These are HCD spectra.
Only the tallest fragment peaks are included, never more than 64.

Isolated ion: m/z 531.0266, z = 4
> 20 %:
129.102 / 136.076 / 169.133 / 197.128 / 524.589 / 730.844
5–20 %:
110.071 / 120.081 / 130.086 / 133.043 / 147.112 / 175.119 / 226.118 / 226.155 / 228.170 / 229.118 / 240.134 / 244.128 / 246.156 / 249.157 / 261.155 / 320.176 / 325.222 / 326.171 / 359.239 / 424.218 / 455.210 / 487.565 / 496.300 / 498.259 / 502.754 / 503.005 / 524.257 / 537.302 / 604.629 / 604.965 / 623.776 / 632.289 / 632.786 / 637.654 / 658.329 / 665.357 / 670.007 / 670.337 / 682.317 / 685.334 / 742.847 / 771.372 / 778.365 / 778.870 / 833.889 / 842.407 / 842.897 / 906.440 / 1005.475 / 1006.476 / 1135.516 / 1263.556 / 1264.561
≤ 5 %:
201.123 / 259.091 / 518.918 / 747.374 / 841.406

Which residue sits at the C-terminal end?
K (lysine).

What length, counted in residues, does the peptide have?
19 residues long.

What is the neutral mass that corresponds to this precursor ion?
M = (m/z − 1.00728) × 4 = 2120.077 Da.

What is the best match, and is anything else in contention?
- IPVKQADSGSSEEKQLYNK [99%]

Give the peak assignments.
y1 +K at 147.112, y2 +N at 261.155, y3 +Y at 424.218, y4 +L at 537.302, y5 +Q at 665.357, y12++ at 685.334, y13++ +D at 742.847, y14++ +A at 778.365, y16++ +KQ at 906.440, y16+++ at 604.629, y17+++ +V at 637.654, y18+++ +P at 670.007, y18++++ at 502.754, y1-H2O at 129.102, y1-NH3 at 130.086, y2-NH3 at 244.128, y15-NH3++ at 833.889, int PVK at 325.222, immonium Y at 136.076, y18++++ isotope at 503.005, y16+++ isotope at 604.965, y18+++ isotope at 670.337, y14++ isotope at 778.870